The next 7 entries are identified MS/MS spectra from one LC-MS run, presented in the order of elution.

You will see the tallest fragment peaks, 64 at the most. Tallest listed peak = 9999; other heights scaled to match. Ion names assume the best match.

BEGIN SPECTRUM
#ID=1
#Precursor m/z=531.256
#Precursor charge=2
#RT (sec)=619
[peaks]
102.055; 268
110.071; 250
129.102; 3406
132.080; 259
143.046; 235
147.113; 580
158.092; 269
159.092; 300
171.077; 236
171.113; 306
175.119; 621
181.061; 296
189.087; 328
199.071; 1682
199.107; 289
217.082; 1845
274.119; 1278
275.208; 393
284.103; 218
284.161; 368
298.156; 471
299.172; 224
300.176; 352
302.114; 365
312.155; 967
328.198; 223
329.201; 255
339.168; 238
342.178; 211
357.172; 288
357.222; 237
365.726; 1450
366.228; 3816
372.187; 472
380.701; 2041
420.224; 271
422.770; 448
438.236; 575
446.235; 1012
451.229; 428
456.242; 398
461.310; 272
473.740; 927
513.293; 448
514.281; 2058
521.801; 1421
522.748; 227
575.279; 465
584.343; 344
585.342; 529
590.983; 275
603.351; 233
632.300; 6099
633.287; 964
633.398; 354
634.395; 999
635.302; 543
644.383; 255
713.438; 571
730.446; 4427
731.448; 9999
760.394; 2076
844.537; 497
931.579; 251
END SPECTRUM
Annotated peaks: y1 175.119 | y4 446.235 | y5 575.279 | y6 632.300 | y7 760.394 | y7++ 380.701 | y8++ 473.740 | b2 302.114 | y1-NH3 158.092 | y3-NH3 342.178 | y7-NH3++ 372.187 | b2-H2O 284.103 | a2 274.119 | Imm-E 102.055 | Imm-W 159.092
Best candidate: DWKGESPSR, high
Modifications: none
Cleavages seen: 6 of 8
Source protein: Glycosyl hydrolase (Amuc_1120, B2UR61)
Observed mass: 1060.497 Da

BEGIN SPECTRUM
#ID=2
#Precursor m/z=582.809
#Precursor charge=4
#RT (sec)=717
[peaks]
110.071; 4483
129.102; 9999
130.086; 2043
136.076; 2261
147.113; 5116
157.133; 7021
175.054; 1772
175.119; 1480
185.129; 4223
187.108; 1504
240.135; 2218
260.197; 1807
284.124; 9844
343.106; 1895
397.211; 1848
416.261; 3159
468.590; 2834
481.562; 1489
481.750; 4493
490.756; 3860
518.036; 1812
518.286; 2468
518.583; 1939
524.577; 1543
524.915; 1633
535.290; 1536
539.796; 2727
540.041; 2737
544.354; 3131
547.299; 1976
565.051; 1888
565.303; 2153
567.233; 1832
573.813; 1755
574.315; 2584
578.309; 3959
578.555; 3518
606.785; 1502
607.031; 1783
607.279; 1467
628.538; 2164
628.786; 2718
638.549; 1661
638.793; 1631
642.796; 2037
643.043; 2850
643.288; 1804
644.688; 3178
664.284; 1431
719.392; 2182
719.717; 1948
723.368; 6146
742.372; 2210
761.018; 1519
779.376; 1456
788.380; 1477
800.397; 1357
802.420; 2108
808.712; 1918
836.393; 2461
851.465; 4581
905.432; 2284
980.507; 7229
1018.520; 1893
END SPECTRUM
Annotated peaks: y1 175.119 | y3 416.261 | y4 544.354 | y11++ 573.813 | y13+++ 468.590 | y15++ 802.420 | y15+++ 535.290 | y18+++ 644.688 | y19++++ 518.036 | y20+++ 719.392 | y21++++ 565.051 | b16++ 779.376 | b17++ 836.393 | y11-NH3++ 565.303 | precursor-H2O++++ 578.309 | precursor-NH3++++ 578.555 | Imm-H 110.071 | y19++++ iso1 518.286
Best candidate: ATSHSLKAETRACGSGNLKQLR, fairly high
Modifications: none
Cleavages seen: 12 of 21
Source protein: Large ribosomal subunit protein bL25 (rplY, B2UL21)
Observed mass: 2327.207 Da
Apparently also in the isolation window: AIEKGNEYLK [z=2] - y1 147.113 | b2 185.129 | y2 260.197 | y6 723.368 | b7 742.372 | y7 851.465 | b8 905.432 | y8 980.507 | b9 1018.520

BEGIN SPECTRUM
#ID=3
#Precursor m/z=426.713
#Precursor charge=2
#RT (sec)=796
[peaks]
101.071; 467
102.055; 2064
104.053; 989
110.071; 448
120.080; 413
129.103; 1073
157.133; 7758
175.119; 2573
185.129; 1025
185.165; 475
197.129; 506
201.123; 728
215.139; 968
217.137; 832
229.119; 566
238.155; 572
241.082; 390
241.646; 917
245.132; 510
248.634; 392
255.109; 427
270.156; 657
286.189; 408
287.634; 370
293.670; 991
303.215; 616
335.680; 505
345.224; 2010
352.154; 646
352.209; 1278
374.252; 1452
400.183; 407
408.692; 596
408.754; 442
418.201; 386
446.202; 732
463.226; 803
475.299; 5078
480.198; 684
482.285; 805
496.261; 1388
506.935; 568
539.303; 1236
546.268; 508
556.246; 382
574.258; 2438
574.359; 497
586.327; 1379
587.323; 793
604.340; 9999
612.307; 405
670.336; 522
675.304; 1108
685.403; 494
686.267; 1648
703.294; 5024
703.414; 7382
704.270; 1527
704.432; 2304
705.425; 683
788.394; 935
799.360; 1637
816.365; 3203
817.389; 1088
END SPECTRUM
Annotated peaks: y1 175.119 | y3 345.224 | y4 482.285 | y4++ 241.646 | y5 539.303 | y5++ 270.156 | y6 670.336 | y6++ 335.680 | precursor-NH3++ 418.201 | Imm-Q 101.071 | Imm-M 104.053 | Imm-H 110.071
Best candidate: [Gln->pyro-Glu]-QAMGHGLR, fairly high
Modifications: cyclisation to pyroglutamate on the N-terminus
Cleavages seen: 5 of 7
Source protein: Small ribosomal subunit protein uS11 (rpsK, B2UNG4)
Observed mass: 851.411 Da
Apparently also in the isolation window: AIDRSSQEIVETAKR [z=4] - b2 185.129 | y2 303.215 | y3 374.252 | y4 475.299 | y5 604.340 | y6 703.414

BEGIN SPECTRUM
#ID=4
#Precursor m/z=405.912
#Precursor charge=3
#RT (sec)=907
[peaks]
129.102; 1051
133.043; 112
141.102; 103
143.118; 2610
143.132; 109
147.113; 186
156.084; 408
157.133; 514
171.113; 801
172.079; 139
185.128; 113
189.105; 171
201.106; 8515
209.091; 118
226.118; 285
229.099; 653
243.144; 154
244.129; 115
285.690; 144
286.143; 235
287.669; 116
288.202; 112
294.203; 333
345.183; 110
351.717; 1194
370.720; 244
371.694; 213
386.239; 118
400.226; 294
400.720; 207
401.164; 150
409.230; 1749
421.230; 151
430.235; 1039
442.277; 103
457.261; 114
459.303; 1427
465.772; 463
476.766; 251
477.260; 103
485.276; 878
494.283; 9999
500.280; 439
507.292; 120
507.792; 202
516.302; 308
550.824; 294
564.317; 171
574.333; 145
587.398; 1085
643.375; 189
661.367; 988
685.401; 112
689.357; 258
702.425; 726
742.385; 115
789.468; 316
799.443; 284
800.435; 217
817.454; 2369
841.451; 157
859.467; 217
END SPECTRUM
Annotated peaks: y2 288.202 | y4 564.317 | y5 661.367 | y6 789.468 | y8++ 516.302 | b2 185.128 | y3-NH3 400.226 | y8-H2O++ 507.292 | y8-NH3++ 507.792 | a2 157.133
Best candidate: ALNKKPFELR, fairly high
Modifications: none
Cleavages seen: 5 of 9
Source protein: Leucyl/phenylalanyl-tRNA--protein transferase (aat, B2UNS0)
Observed mass: 1214.714 Da

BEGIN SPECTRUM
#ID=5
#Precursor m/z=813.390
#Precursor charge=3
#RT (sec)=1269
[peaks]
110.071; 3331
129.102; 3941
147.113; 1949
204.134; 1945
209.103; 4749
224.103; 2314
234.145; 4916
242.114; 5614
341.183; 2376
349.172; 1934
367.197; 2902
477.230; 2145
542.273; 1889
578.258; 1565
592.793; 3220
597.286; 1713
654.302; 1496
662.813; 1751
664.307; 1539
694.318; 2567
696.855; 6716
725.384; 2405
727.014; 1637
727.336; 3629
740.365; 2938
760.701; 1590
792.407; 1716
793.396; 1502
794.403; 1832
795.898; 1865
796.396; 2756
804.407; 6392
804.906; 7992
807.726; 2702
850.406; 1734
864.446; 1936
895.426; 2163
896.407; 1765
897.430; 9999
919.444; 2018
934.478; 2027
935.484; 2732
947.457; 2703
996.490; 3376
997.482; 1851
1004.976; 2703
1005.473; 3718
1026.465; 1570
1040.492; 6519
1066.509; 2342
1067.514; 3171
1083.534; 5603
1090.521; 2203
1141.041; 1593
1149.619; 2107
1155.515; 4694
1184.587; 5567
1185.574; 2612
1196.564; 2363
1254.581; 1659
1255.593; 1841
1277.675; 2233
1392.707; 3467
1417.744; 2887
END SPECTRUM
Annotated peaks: y1 147.113 | y2 204.134 | y3 367.197 | y5 597.286 | y6 725.384 | y8 897.430 | y9 996.490 | y10 1083.534 | y10++ 542.273 | y11 1184.587 | y11++ 592.793 | y16++ 850.406 | y18++ 947.457 | y19++ 1004.976 | y20++ 1040.492 | y21+++ 727.014 | y22+++ 760.701 | b10 895.426 | b11 1026.465 | b12 1155.515 | b12++ 578.258 | b13 1254.581 | y1-H2O 129.102 | y10-NH3 1066.509 | b3-H2O 242.114 | b4-H2O 341.183 | Imm-H 110.071 | y19++ iso1 1005.473 | b13 iso1 1255.593
Best candidate: GTTVADGHGVMEVTSVGDKTEYGK, high
Modifications: none
Cleavages seen: 18 of 23
Source protein: P-type Ca(2+) transporter (Amuc_0218, B2UMB2)
Observed mass: 2437.148 Da

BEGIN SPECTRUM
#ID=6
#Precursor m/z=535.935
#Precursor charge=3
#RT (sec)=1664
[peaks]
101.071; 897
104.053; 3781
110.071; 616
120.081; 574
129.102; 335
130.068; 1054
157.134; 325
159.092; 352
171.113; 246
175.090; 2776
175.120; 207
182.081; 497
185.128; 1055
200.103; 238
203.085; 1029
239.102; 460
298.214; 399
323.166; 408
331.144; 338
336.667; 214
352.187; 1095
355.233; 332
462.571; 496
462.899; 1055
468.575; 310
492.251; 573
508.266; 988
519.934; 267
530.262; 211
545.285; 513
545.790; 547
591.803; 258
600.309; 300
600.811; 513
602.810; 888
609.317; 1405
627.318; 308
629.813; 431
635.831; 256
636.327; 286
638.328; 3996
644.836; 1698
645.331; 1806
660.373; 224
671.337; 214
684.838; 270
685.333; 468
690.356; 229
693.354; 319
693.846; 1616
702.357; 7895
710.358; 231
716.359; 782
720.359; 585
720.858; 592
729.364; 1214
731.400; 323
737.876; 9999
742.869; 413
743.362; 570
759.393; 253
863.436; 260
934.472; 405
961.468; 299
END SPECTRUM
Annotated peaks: y3 508.266 | y4 645.331 | y4++ 323.166 | y5 716.359 | y6 863.436 | y7 934.472 | y8++ 545.790 | y9++ 602.810 | y10++ 638.328 | y11++ 702.357 | y11+++ 468.575 | y12++ 737.876 | y12+++ 492.251 | b2 203.085 | b3 331.144 | b6++ 336.667 | b7 743.362 | b9 961.468 | y4-H2O 627.318 | y10-NH3++ 629.813 | y11-NH3++ 693.846 | y12-NH3++ 729.364 | a2 175.090 | precursor-NH3+++ 530.262 | internal-AQ 200.103 | Imm-Q 101.071 | Imm-M 104.053 | Imm-H 110.071 | Imm-F 120.081 | Imm-W 159.092
Best candidate: MAQANRAFAHFRW, high
Modifications: none
Cleavages seen: 10 of 12
Source protein: Small ribosomal subunit protein uS7 (rpsG, B2UMU3)
Observed mass: 1604.783 Da

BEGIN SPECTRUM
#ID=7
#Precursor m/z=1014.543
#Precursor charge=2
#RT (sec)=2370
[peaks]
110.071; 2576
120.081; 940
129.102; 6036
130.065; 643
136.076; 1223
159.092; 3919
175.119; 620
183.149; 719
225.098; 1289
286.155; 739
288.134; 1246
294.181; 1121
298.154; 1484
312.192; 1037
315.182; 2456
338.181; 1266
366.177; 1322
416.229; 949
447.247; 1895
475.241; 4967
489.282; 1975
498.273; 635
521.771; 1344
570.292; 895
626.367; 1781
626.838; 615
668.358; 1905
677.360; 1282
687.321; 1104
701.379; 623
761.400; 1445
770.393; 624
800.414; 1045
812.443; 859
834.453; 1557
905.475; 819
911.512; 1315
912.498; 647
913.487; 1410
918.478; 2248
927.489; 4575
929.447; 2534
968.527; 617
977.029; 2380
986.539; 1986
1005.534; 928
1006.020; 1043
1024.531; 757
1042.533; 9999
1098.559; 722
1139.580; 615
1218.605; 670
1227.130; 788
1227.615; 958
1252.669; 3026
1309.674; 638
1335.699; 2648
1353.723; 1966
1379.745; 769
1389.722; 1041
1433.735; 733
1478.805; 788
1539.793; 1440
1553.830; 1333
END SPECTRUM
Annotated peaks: y4 489.282 | y8 986.539 | y13 1553.830 | b2 225.098 | b3 338.181 | b4 475.241 | b6 687.321 | b7 800.414 | b8 929.447 | b9 1042.533 | b9++ 521.771 | b10 1139.580 | b10++ 570.292 | b11 1252.669 | b11++ 626.838 | b12 1353.723 | b12++ 677.360 | b13 1539.793 | b13++ 770.393 | b14++ 834.453 | b15++ 927.489 | b16++ 977.029 | y8-H2O 968.527 | b9-H2O 1024.531 | b12-H2O 1335.699 | b12-H2O++ 668.358 | b13-H2O++ 761.400 | b15-H2O++ 918.478 | a4 447.247 | precursor-H2O++ 1005.534 | precursor-NH3++ 1006.020 | internal-WV 286.155 | internal-TW 288.134 | internal-PIT-H2O 294.181 | internal-PIT 312.192 | internal-WK 315.182 | internal-TWK 416.229 | internal-PITW 498.273 | internal-PITWK 626.367 | internal-PITWKW 812.443 | Imm-H 110.071 | Imm-W 159.092
Best candidate: HSLHPDIEIPITWKWVG, high
Modifications: none
Cleavages seen: 14 of 16
Source protein: OsmC family protein (Amuc_0342, B2UMX5)
Observed mass: 2027.071 Da

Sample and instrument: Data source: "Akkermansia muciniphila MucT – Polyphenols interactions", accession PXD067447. The specimen is from Akkermansia muciniphila ATCC BAA-835. Sample details: strain: MucT (ATCC BAA-835); material: cells; medium: basal medium; treatment: vehicle control; time: 21 h. The enzyme used for digestion was trypsin. Fragment spectra were generated by HCD and measured on Orbitrap Exploris 480.